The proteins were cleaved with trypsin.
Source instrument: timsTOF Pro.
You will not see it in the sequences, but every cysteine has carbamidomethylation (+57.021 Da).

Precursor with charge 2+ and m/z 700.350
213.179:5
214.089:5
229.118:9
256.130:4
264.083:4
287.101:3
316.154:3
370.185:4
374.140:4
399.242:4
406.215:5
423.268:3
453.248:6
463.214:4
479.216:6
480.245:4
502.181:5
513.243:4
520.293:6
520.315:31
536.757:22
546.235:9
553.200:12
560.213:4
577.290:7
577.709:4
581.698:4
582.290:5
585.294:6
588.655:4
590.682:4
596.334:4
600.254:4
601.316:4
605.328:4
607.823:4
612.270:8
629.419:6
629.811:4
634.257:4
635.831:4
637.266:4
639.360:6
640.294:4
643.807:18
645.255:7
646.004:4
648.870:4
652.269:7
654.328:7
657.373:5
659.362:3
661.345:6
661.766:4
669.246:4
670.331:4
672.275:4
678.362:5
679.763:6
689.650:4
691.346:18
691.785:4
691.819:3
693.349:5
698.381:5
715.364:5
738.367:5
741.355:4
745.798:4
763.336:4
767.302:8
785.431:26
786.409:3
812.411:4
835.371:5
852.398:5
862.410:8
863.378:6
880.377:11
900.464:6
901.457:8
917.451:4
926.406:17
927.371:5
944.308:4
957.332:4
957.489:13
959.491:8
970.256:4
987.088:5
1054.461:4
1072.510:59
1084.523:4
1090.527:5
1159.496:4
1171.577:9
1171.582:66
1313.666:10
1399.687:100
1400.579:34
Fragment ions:
mz,ion
423.27,y3+ +LYK
520.32,y4+ +P
657.37,y5+ +H
785.43,y7+ +GA
900.46,y8+ +D
957.49,y9+ +G
1072.51,y10+ +N[Deamidated]
536.76,y10++
1171.58,y11+ +V
643.81,y12++ +D
229.12,b2+ +ID
672.28,b7+
880.38,b9+ +AH
1090.53,b11+ +PL
577.29,y11-H2O++
691.35,p-H2O++
1399.69,p+
Best hit: IDVN[Deamidated]GDGAHPLYK
Chance of being right: 0.99
Runners-up: none in contention
Mods: deamidation on N4 | Elemental formula: C62H94N16O21 | Calculated monoisotopic mass: 1398.6779 Da | Share of listed intensity explained: 40% | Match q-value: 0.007 | Stretches of unproven order: Y12-K13